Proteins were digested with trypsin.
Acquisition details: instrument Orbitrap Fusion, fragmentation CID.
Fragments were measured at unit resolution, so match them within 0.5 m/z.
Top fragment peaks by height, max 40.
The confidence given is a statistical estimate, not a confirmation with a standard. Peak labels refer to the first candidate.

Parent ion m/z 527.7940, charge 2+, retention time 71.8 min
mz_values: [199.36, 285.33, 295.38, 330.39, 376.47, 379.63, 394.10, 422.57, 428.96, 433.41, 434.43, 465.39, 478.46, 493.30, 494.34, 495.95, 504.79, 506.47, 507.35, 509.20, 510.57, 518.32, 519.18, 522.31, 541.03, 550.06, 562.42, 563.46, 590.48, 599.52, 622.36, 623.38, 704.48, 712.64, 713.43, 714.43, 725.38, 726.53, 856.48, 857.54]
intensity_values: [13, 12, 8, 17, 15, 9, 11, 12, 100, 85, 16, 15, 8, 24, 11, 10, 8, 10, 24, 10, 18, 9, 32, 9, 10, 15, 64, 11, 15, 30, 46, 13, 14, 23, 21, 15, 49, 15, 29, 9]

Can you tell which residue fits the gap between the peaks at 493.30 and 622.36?
The two peaks differ by 129.06; this matches glutamate (E), residue mass 129.04.

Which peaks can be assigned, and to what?
y1 at 376.47 | y2 at 433.41 | y3 at 562.42 | y4 at 725.38 | y5 at 856.48 | y5^2 at 428.96 | y6^2 at 478.46 | b2 at 199.36 | b3 at 330.39 | b4 at 493.30 | b5 at 622.36 | p-H2O^2 at 519.18 | y2 iso1 at 434.43 | y3 iso1 at 563.46 | b5 iso1 at 623.38 | y4 iso1 at 726.53 | y5 iso1 at 857.54

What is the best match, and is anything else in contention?
VVMYEGK[TMT6plex] [99%]

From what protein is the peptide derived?
Thrombospondin-1 (Thbs1, P35441), residues 1123 to 1129.